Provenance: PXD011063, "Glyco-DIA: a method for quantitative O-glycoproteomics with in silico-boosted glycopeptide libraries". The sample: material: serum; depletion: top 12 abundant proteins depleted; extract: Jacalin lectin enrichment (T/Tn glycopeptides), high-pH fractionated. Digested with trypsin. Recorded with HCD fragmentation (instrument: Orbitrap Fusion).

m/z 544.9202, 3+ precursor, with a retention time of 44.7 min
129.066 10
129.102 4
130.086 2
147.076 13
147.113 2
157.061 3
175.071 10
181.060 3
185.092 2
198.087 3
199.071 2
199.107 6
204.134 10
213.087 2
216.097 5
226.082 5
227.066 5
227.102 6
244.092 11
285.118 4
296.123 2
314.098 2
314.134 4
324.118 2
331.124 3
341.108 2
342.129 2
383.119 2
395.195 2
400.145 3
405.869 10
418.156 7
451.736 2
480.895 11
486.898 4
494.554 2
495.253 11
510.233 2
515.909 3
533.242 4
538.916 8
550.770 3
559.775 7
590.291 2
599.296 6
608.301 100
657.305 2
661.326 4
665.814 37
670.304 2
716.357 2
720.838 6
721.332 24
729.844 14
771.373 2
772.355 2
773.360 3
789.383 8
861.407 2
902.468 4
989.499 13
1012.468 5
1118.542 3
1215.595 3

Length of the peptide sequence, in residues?
The peptide is 15 residues long.

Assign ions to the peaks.
y1+ +K = 147.113, y2+ +G = 204.134, y6+ = 661.326, y7+ +Q = 789.383, y7++ = 395.195, y8+ +L = 902.468, y8++ = 451.736, y9+ +S = 989.499, y9++ = 495.253, y10+ +E = 1118.542, y10++ = 559.775, y11+ +P = 1215.595, y11++ = 608.301, y12++ +D = 665.814, y13++ +Q = 729.844, y13+++ = 486.898, y14++ +S = 773.360, y14+++ = 515.909, b2+ +SS = 175.071, b4+ +QD = 418.156, y1-H2O+ = 129.102, y1-NH3+ = 130.086, y7-H2O+ = 771.373, y7-NH3+ = 772.355, y10-H2O++ = 550.770, y11-H2O++ = 599.296, y12-NH3++ = 657.305, y13-H2O++ = 720.838, y13-NH3++ = 721.332, b2-H2O+ = 157.061, b3-H2O+ = 285.118, b4-H2O+ = 400.145, a2+ = 147.076, p-H2O+++ = 538.916, internal DP-CO = 185.092, internal SQ-H2O = 198.087, internal PE-CO = 199.107, internal DP = 213.087, internal SQ = 216.097, internal PE = 227.102, internal QD = 244.092, internal PES-H2O = 296.123, internal PES = 314.134, internal DPE-H2O = 324.118, internal SQD = 331.124, internal DPE = 342.129, internal PESLQD = 670.304

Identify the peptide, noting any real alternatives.
SSQDPESLQDRGEGK (very high)